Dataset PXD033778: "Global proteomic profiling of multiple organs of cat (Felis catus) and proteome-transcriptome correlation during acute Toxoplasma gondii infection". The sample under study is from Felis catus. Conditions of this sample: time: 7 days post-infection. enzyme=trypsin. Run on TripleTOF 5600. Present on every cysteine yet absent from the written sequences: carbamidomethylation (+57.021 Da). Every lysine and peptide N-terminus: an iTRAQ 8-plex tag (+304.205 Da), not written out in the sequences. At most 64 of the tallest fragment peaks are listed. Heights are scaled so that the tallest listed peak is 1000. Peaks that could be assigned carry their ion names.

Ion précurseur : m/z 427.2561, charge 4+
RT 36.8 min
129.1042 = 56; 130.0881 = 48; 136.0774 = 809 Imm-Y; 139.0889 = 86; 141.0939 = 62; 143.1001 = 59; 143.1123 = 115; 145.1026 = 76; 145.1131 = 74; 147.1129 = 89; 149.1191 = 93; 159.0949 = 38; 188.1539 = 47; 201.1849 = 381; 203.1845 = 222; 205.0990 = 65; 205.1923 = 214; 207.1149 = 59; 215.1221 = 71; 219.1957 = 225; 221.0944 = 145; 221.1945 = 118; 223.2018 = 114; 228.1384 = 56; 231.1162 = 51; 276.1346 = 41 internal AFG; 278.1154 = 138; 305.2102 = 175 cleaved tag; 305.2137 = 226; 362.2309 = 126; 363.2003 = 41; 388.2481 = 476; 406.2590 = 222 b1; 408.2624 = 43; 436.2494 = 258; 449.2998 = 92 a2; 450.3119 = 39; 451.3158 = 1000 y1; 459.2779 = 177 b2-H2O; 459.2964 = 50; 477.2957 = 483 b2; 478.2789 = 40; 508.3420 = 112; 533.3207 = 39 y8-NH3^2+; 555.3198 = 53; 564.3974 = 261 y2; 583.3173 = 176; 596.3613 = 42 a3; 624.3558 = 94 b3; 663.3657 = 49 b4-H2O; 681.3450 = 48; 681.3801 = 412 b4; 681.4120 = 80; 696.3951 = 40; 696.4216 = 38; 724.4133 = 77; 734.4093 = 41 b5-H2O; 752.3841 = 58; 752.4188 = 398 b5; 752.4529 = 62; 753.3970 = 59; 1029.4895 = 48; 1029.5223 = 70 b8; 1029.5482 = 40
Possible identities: {"TAFGAYGGLLK": 0.99}
Mods: only the fixed ones | Elemental formula: C66[13C]14H128N18[15N]2O20 | Calculated monoisotopic mass: 1705.0024 Da | Mass error: -4.2 ppm | Explained intensity: 47% | Backbone bonds with an ion: 8 of 10 | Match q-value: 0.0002 | Source protein: Acetyl-CoA acyltransferase 2 (ACAA2, A0ABI7Y556) | Position in protein: 15-25 | Observed mass: 1704.995 Da | Stretches of unproven order: Y6-G8